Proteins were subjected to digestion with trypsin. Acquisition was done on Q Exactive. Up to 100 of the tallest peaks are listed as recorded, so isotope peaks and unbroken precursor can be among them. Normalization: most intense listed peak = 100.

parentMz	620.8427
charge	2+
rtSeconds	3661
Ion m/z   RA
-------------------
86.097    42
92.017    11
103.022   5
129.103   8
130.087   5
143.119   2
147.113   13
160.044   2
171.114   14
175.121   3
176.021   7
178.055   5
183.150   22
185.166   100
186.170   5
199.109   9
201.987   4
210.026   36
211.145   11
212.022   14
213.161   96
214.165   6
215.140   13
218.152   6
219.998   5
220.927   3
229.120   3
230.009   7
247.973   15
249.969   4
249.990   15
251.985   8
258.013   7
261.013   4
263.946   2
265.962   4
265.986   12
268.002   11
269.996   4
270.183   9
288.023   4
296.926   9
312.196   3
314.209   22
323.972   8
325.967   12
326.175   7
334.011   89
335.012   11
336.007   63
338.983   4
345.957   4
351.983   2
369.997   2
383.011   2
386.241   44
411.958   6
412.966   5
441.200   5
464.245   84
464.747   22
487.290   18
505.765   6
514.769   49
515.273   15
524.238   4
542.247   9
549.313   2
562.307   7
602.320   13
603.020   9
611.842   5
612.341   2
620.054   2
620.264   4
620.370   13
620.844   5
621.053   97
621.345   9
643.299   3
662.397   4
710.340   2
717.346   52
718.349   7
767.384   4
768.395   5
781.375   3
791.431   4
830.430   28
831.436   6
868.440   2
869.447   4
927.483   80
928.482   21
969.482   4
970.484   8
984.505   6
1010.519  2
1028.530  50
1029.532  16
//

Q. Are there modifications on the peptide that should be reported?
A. No modification to report.

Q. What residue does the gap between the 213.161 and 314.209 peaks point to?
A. The two peaks differ by 101.048; this matches threonine (T), residue mass 101.048.

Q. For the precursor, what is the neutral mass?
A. The expression (m/z − 1.00728) × 2 evaluates to 1239.671 Da.

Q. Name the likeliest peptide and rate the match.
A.
1) VITPIDDTPAAK - high

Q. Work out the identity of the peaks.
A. 86.097: immonium L/I, 129.103: y(1)-H2O, 130.087: y(1)-NH3, 147.113: y(1), 171.114: TP-CO internal, 183.150: PI-CO internal, 185.166: a(2), 186.170: a(2) 13C, 199.109: TP internal, 211.145: PI internal, 213.161: b(2), 214.165: b(2) 13C, 215.140: IT internal, 218.152: y(2), 229.120: ID internal, 312.196: ITP internal, 314.209: b(3), 326.175: PID internal, 386.241: y(4), 441.200: PIDD internal, 464.245: y(9)++, 464.747: y(9)++ 13C, 487.290: y(5), 505.765: y(10)-H2O++, 514.769: y(10)++, 515.273: y(10)++ 13C, 542.247: PIDDT internal, 562.307: y(11)-H2O++, 602.320: y(6), 611.842: precursor-H2O++, 612.341: precursor-H2O++ 13C, 620.844: precursor++, 717.346: y(7), 718.349: y(7) 13C, 830.430: y(8), 831.436: y(8) 13C, 927.483: y(9), 928.482: y(9) 13C, 1010.519: y(10)-H2O, 1028.530: y(10), 1029.532: y(10) 13C

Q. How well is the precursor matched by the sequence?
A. The calculated value is m/z 620.8428, and the resulting error is -0.2 ppm.